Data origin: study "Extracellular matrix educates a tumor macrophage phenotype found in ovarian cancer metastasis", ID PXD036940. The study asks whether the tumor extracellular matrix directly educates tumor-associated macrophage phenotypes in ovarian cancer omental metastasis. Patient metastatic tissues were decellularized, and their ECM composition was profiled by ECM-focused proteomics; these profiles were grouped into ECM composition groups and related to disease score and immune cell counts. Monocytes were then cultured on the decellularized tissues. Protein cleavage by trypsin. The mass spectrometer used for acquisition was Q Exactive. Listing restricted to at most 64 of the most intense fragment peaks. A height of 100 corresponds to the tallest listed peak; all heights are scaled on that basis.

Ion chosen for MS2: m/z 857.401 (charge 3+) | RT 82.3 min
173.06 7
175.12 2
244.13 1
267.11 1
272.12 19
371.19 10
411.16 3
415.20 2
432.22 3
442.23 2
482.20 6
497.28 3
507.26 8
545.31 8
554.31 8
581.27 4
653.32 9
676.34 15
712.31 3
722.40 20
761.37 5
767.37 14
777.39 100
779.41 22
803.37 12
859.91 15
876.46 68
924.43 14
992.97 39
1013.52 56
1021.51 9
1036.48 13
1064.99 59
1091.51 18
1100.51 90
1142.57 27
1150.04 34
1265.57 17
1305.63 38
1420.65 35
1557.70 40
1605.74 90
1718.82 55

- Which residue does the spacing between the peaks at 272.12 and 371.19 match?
  A difference of 99.07 is observed; it matches valine (V), residue mass 99.07.

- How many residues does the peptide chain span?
  Its length is 22 residues.

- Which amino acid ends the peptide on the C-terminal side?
  Arginine (R)

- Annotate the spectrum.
  b1 at 173.06; y1 at 175.12; a2 at 244.13; internal HE at 267.11; b2 at 272.12; b3 at 371.19; internal GSHE at 411.16; y3-NH3 at 415.20; y3 at 432.22; b4 at 442.23; y8 2+ at 507.26; y4 at 545.31; y10 2+ at 653.32; y5 at 676.34; y6 at 777.39; y13 2+ at 803.37; y14 2+ at 859.91; y7 at 876.46; y15 2+ at 924.43; y16 2+ at 992.97; y8 at 1013.52; y17 2+ at 1036.48; y18 2+ at 1064.99; y19-H2O 2+ at 1091.51; y19 2+ at 1100.51; y9 at 1142.57; y20 2+ at 1150.04; b12 at 1265.57; y10 at 1305.63; y11 at 1420.65; b14 at 1557.70; y13 at 1605.74; y14 at 1718.82

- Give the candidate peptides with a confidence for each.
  {"(carb)-EVVAGSHELGQDYEHVTMLQER": "90%"}

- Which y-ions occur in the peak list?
  y1, y3, y4, y5, y6, y7, y8, y9, y10, y11, y13, y14, y15, y16, y17, y18, y19 and y20.

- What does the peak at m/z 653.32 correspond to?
  m/z 653.32: y10 2+, the last 10 residues (YEHVTMLQER), charge 2+.

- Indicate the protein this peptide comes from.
  Spectrin beta chain, non-erythrocytic 1 (SPTBN1, Q01082), residues 1718 to 1739.